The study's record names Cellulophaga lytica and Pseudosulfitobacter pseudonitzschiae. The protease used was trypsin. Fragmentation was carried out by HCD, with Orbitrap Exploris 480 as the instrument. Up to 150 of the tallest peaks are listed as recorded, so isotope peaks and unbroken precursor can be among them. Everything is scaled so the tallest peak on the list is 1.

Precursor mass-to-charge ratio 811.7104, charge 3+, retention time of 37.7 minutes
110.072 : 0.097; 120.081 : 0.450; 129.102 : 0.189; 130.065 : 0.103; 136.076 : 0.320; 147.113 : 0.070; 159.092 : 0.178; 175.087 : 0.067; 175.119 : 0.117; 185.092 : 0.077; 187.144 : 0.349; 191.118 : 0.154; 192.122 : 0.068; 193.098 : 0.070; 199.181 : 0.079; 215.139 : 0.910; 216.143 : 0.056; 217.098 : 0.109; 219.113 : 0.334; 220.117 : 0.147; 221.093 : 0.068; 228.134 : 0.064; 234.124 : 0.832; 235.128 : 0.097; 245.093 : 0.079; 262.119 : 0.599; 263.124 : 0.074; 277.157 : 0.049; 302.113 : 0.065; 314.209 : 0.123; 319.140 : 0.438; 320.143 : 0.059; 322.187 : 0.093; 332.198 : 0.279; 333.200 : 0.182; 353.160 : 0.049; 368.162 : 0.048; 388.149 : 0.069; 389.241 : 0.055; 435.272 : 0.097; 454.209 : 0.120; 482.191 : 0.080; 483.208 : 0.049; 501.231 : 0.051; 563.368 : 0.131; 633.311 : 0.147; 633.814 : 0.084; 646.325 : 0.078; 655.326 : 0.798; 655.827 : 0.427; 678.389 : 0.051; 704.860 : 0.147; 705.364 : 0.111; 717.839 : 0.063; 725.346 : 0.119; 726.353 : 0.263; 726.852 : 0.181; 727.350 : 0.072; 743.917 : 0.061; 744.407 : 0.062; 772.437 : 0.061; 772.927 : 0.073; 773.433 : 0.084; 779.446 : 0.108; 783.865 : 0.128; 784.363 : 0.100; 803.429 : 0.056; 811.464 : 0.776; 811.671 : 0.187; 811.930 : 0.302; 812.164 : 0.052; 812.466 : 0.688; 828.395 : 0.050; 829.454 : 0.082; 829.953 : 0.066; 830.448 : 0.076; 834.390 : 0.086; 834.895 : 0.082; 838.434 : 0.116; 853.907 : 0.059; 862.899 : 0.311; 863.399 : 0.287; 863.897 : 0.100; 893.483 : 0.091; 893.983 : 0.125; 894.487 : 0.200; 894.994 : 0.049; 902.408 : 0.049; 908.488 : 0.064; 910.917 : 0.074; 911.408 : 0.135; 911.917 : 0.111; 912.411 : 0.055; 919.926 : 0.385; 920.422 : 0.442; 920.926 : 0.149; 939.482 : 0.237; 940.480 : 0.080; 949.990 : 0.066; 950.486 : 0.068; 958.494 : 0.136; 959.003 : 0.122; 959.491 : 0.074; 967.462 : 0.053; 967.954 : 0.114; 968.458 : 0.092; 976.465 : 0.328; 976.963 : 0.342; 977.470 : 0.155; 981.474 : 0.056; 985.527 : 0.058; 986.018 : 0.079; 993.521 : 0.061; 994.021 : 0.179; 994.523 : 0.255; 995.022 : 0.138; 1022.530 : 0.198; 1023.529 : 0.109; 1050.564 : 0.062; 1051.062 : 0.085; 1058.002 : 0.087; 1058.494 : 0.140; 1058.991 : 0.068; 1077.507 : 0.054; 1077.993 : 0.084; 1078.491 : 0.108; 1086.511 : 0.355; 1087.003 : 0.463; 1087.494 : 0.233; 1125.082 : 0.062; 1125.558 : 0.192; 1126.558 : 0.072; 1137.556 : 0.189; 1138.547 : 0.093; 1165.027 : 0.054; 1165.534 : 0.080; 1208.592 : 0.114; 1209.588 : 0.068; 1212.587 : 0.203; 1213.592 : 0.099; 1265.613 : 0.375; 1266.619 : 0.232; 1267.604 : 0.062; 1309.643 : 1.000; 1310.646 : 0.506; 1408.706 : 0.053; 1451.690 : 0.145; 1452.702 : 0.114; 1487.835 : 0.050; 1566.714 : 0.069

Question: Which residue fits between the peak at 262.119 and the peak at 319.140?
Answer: The spacing comes out at 57.021. That corresponds to glycine (G), residue mass 57.021.

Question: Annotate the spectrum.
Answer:
175.119: y1+ +R
322.187: y2+ +F
435.272: y3+ +L
563.368: y4+ +K
678.389: y5+ +D
779.446: y6+ +T
908.488: y7+ +E
1022.530: y8+ +N
1137.556: y9+ +D
1208.592: y10+ +A
1265.613: y11+ +G
633.311: y11++
1451.690: y12+ +W
726.353: y12++
1566.714: y13+ +D
783.865: y13++
834.390: y14++ +T
862.899: y15++ +G
919.926: y16++ +N
976.465: y17++ +L
1058.002: y18++ +Y
1086.511: y19++ +G
262.119: b2+ +NF
319.140: b3+ +G
717.839: y12-NH3++
910.917: y16-H2O++
911.408: y16-NH3++
967.462: y17-H2O++
967.954: y17-NH3++
1077.507: y19-H2O++
1077.993: y19-NH3++
245.093: b2-NH3+
302.113: b3-NH3+
234.124: a2+
193.098: GY-CO internal
221.093: GY internal
228.134: LN internal
277.157: YL internal
368.162: FGY internal
388.149: NGTD internal
120.081: Imm-F
136.076: Imm-Y
159.092: Imm-W
235.128: a2+ 13C
263.124: b2+ 13C
320.143: b3+ 13C
633.814: y11++ 13C
726.852: y12++ 13C
727.350: y12++ 13C2
784.363: y13++ 13C
834.895: y14++ 13C
863.399: y15++ 13C
863.897: y15++ 13C2
911.917: y16-NH3++ 13C
912.411: y16-NH3++ 13C2
920.422: y16++ 13C
920.926: y16++ 13C2
968.458: y17-NH3++ 13C
976.963: y17++ 13C
977.470: y17++ 13C2
1023.529: y8+ 13C
1058.494: y18++ 13C
1058.991: y18++ 13C2
1078.491: y19-NH3++ 13C
1087.003: y19++ 13C
1209.588: y10+ 13C
1266.619: y11+ 13C
1452.702: y12+ 13C

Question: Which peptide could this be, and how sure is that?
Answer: NFGYLNGTDWGADNETDKLFR
How sure: 99%

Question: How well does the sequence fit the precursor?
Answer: Since the calculated m/z is 811.7084, the error works out to +2.5 ppm.

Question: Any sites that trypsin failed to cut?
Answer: Uncut after K18; total 1.

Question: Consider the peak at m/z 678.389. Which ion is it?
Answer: The ion observed at m/z 678.389 is y5+. It represents the last 5 residues (DKLFR), charge 1+.

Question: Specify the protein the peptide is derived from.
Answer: TonB-dependent receptor (Celly_1047, F0RES1, Cellulophaga lytica), residues 276 to 296.